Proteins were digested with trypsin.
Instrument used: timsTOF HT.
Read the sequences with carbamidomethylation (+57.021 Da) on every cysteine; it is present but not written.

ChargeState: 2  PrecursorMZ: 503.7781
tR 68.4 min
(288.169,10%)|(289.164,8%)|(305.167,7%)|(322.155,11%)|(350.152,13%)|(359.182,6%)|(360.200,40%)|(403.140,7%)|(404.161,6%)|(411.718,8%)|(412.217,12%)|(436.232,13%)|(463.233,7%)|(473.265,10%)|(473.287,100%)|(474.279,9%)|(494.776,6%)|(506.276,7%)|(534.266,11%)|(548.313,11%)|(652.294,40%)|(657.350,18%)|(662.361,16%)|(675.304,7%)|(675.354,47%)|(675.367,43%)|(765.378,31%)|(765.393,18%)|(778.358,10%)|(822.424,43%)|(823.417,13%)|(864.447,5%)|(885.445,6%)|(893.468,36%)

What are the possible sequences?
1) LAFW(ox)IANR	highly likely, 90%

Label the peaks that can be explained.
289.16 = y2 | 322.16 = internal-FW(ox)-CO | 350.15 = internal-FW(ox) | 360.20 = y3 | 411.72 = y6++ | 463.23 = internal-FW(ox)I | 473.29 = y4 | 494.78 = precursor-H2O++ | 506.28 = a4 | 534.27 = b4 | 675.35 = y5 | 822.42 = y6 | 893.47 = y7

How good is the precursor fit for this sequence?
Theory gives m/z 503.7771; the error is then +2.0 ppm.

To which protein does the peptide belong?
Uncharacterized protein (A0A6M4B9T0, Pseudomonas phage), residues 327 to 334.

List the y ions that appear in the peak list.
y2, y3, y4, y5, y6 and y7.

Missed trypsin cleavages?
None were missed.